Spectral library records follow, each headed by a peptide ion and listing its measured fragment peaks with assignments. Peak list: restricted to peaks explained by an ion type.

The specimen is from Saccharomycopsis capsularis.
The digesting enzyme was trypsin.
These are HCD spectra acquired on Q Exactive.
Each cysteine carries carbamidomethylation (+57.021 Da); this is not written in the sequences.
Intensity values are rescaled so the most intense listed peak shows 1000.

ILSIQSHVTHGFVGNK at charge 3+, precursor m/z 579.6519
101.0710   131 [imm(Q)] | 110.0714   363 [imm(H)] | 120.0807   129 [imm(F)] |
129.1020   617 [y1-H2O+] | 130.0862   151 [y1-NH3+] | 147.1126   246 [y1+] |
173.1282   443 [LS-CO internal] | 199.1800   1000 [a2+] | 201.1229   185 [LS internal] |
225.0975   118 [SH internal] | 227.1741   306 [b2+] | 244.1288   58 [y2-NH3+] |
261.1571   81 [y2+] | 296.1957   127 [b3-H2O+] | 314.2056   65 [b3+] |
318.1759   262 [y3+] | 329.1809   87 [SIQ internal] | 417.2451   103 [y4+] |
548.2762   98 [y10++] | 591.7989   95 [y11++] | 621.3303   131 [y6+] |
647.3210   119 [y12-NH3++] | 747.3693   71 [y14-NH3++] | 755.8901   324 [y14++] |
758.3869   95 [y7+] | 859.4320   120 [y8+] | 958.4956   98 [y9+] |
1095.5632   70 [y10+] | 1182.5808   60 [y11+]
How sure: 99%

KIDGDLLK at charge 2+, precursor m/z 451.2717
129.1018   1000 [y1-H2O+] | 130.0857   367 [y1-NH3+] | 147.1121   524 [y1+] |
242.1845   66 [b2+] | 260.1961   151 [y2+] | 286.1368   73 [IDG internal] |
288.0807   148 [DGD internal] | 373.2782   65 [y3+] | 401.1651   190 [IDGD internal] |
442.7545   67 [parent-NH3++] | 512.2340   81 [b5-NH3+] | 529.2594   59 [b5+] |
545.3242   79 [y5+] | 642.3436   74 [b6+] | 660.3531   234 [y6+] |
773.4381   135 [y7+]
How sure: 99%